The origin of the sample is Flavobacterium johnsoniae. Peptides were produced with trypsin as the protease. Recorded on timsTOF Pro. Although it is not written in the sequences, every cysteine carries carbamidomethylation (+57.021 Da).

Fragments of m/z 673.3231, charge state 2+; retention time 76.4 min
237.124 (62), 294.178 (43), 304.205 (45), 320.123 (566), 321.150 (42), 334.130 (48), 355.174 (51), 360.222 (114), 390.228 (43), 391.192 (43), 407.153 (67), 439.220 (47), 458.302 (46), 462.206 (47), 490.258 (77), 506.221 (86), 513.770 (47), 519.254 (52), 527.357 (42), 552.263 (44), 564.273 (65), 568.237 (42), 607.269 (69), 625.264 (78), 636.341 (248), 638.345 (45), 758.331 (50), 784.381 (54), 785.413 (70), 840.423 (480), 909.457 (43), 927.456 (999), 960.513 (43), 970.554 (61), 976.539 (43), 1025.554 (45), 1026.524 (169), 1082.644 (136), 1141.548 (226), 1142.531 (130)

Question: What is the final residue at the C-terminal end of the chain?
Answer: Lysine (K).

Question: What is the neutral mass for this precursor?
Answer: 1344.632 Da, which is the difference m/z − 1.00728 multiplied by 2.

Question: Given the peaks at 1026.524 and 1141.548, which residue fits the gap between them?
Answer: The gap amounts to 115.024; the matching residue is aspartate (D) at residue mass 115.027.

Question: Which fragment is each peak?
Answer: y4 at 360.222 | y6 +FQ(deam) at 636.341 | y8 +GF at 840.423 | y9 +S at 927.456 | y10 +V at 1026.524 | y10(2+) at 513.770 | y11 +D at 1141.548 | b3 +GFD at 320.123 | b5 +VS at 506.221 | y9-H2O at 909.457

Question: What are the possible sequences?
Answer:
#1 GFDVSGFFQ(deam)GVGK 0.98

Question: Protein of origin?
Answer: TonB-linked outer membrane protein, SusC/RagA family (SAMN05444388_102376, A0A1M5J463), residues 939 to 951.